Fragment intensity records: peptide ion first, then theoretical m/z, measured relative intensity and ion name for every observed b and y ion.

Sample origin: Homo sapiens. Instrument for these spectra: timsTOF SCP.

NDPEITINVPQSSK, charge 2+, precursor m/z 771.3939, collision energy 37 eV
230.0771 41 b2
321.1768 52 y3
327.1299 64 b3
456.1725 100 b4
546.2882 96 y5
569.2566 27 b5
645.3566 35 y6
670.3043 43 b6
759.3995 48 y7
783.3883 47 b7
872.4836 5 y8
897.4312 40 b8
973.5313 59 y9
996.4996 24 b9
1086.6154 37 y10
1215.6580 15 y11
1312.7107 42 y12

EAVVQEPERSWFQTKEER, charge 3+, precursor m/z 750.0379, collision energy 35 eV
300.1554 40 b3
527.2824 77 b5
561.2991 59 y4
796.8944 100 y12²⁺
974.9792 64 y15²⁺

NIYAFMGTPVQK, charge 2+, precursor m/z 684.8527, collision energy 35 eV
228.1343 53 b2
391.1976 70 b3
462.2347 41 b4
471.2926 87 y4
572.3402 54 y5
609.3031 25 b5
629.3617 100 y6
760.4022 59 y7
907.4706 60 y8
978.5077 52 y9
995.4655 53 b9
1094.5339 13 b10
1141.5710 44 y10

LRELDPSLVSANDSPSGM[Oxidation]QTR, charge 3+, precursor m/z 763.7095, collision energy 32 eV
396.6871 75 y7²⁺
404.2252 100 y3
462.7611 70 b8²⁺
512.2953 35 b9²⁺
512.3191 12 b4
554.7380 63 y10²⁺
555.8113 76 b10²⁺
591.3299 60 b11²⁺
608.2820 72 y5
627.3461 28 b5
633.7726 62 y12²⁺
683.3068 94 y13²⁺
695.3141 38 y6
705.8648 58 b13²⁺
749.3808 81 b14²⁺
792.3669 58 y7
811.4308 38 b7
831.8912 44 y16²⁺
879.3989 14 y8
924.5149 93 b8
943.4517 77 b18²⁺
994.4258 42 y9
1023.5833 7 b9
1108.4688 60 y10
1266.5380 14 y12
1295.6954 26 b12

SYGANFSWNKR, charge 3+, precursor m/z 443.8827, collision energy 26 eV
419.2219 93 y6²⁺
476.2434 62 y7²⁺
511.7620 66 y8²⁺
540.2727 70 y9²⁺
603.3362 6 y4
690.3682 100 y5
951.4796 38 y7